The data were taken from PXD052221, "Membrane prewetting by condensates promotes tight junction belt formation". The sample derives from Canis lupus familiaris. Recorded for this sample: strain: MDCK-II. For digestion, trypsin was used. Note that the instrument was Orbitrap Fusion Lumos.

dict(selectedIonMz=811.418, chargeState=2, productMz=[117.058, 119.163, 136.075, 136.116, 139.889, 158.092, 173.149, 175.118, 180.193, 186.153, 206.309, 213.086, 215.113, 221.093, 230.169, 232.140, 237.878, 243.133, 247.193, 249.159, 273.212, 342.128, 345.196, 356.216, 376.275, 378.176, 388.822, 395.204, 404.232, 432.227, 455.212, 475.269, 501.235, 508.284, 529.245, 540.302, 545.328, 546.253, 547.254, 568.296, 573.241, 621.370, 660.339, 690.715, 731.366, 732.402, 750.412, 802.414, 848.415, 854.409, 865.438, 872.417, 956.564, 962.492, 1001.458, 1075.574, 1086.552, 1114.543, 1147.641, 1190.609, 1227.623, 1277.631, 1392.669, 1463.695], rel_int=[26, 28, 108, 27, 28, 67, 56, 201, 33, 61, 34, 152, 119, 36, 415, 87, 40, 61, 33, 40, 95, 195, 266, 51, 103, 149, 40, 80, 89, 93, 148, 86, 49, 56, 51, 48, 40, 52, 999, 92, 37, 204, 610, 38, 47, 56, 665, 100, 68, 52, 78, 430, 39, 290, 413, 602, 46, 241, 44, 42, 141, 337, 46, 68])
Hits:
#1 [+229.1629]-DSDLPDELLYGR - 99%
PTMs: a TMT 6/10/11-plex tag on the N-terminus
Calculated mass: 1620.8198 Da
Explained intensity: 86%
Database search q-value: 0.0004
Assigned peaks:
136.075,immonium Y
158.092,y1-NH3
175.118,y1
213.086,int(PD)
215.113,y2-NH3
221.093,int(YG)
230.169,cleaved tag
232.140,y2
243.133,int(EL)
342.128,int(PDE)
345.196,b1
356.216,int(ELL)
378.176,y3-NH3
395.204,y3
404.232,a2
432.227,b2
455.212,int(LPDE)
508.284,y4
529.245,b3-H2O
547.254,b3
568.296,int(PDELL)
621.370,y5
660.339,b4
732.402,y6-H2O
750.412,y6
802.414,precursor-H2O++
848.415,y7-NH3
854.409,b6-H2O
865.438,y7
872.417,b6
962.492,y8
1001.458,b7
1075.574,y9
1086.552,a8
1114.543,b8
1190.609,y10
1227.623,b9
1277.631,y11